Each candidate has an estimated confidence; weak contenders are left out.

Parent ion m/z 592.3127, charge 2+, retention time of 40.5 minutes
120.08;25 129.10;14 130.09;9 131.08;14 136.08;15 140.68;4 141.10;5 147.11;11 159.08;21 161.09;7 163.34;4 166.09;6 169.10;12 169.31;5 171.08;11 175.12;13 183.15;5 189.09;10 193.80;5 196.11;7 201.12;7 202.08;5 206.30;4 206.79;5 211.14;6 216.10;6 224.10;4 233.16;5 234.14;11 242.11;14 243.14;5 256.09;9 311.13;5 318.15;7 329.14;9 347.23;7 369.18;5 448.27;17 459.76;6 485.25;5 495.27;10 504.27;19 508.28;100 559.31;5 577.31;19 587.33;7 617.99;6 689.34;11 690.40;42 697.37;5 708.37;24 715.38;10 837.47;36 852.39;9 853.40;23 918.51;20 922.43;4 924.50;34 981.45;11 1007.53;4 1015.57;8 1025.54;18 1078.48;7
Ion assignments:
y6	690.40
y7	837.47
y8	924.50
immonium F	120.08
b2	159.08
y5	577.31
y9-H2O++	504.27
y9	1025.54
y4	448.27
b3-H2O	242.11
y1-H2O	129.10
a2	131.08
y1	147.11
internal ST-H2O	171.08
y2	234.14
internal ST	189.09
b4-H2O	329.14
y1-NH3	130.09
internal ST-CO	161.09
y3	347.23
internal IS	201.12
y5-H2O	559.31
y9-H2O	1007.53
Proposed peptide: ASTSFLETISK
How sure: 99%
Other possibilities: -
Modified residues: none
Formula: C52H86N12O19
Monoisotopic mass: 1182.6132 Da
Mass error: -2.0 ppm
Intensity explained: 47%
Backbone bonds with an ion: 9 of 10
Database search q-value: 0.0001
From protein: Chitinase-like protein C25A8.4 (cht-3, Q18143)
Protein's organism: Caenorhabditis elegans
Neutral mass: 1182.611 Da
Order not shown by the fragments: A1-S2

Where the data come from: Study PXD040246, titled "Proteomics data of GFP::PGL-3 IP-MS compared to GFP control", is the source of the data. organism=Caenorhabditis elegans. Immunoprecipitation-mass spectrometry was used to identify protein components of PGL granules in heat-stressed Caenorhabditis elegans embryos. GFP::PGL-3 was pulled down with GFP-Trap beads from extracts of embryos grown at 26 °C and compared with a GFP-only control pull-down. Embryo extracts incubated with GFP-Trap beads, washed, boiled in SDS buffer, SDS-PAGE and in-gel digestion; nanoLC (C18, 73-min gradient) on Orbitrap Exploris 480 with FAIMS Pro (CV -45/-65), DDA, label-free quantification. Sample conditions: material: embryos; treatment: heat stress (26 °C); extract: GFP-Trap immunoprecipitation. Digestion protease: trypsin. Instrument used: Orbitrap Exploris 480. Fragmentation used: HCD.